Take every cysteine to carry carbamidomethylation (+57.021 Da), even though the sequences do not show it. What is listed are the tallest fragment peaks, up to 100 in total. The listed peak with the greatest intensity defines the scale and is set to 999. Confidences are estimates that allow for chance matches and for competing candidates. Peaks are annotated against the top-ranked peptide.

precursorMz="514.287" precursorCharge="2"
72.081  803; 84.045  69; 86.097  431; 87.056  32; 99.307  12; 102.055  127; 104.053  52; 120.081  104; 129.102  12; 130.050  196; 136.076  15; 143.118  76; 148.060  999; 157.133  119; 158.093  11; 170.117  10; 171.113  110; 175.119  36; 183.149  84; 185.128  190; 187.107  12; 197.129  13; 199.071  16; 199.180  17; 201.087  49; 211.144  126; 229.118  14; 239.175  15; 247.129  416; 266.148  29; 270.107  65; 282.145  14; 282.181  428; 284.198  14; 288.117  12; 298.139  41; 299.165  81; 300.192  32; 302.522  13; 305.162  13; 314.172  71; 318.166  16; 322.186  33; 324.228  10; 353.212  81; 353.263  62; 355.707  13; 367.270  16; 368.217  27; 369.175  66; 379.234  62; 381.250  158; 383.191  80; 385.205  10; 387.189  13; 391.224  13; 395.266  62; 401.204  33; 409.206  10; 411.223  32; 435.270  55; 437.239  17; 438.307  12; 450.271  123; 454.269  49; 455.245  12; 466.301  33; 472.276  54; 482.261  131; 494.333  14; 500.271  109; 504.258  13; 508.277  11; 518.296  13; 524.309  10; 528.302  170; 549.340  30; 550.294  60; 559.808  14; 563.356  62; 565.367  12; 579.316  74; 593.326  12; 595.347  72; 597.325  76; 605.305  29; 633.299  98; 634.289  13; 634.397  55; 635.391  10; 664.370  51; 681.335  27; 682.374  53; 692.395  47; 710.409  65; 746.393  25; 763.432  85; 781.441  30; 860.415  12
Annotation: y1 +E (148.060); y2 +V (247.129); y3 +A (318.166); y5 +PL (528.302); b2 +LA (185.128); b3 +E (314.172); b4 +S (401.204); b5 +V (500.271); b6 +P (597.325); b7 +L (710.409); b8 +A (781.441); y1-H2O (130.050); y2-H2O (229.118); b4-H2O (383.191); b5-H2O (482.261); b6-H2O (579.316); b7-H2O (692.395); b8-H2O (763.432); a2 (157.133); a5 (472.276); internal AV-CO (143.118); internal AV (171.113); internal PL-CO (183.149); internal SV (187.107); internal VP (197.129); internal AE (201.087); internal PL (211.144); internal AES-H2O (270.107); internal PLA (282.181); internal LAV (284.198); internal AES (288.117); internal VPLA (381.250); internal AESV (387.189); imm(V) (72.081); imm(E-H2O) (84.045); imm(L/I) (86.097); imm(E) (102.055)
Hits:
1) LAESVPLAVE 0.99
Modifications: none | Formula: C46H78N10O16 | Cleavages seen: 8 of 9 | Neutral mass: 1026.559 Da | Order taken from the database: L1-A2
Probably co-isolated: ARFEELNMDLFR [z=3] - y1 (175.119); y2 (322.186); y3 (435.270); b4 (504.258); b5 (633.299); y5 (681.335)

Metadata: The digesting enzyme was trypsin. Instrument | Q Exactive HF.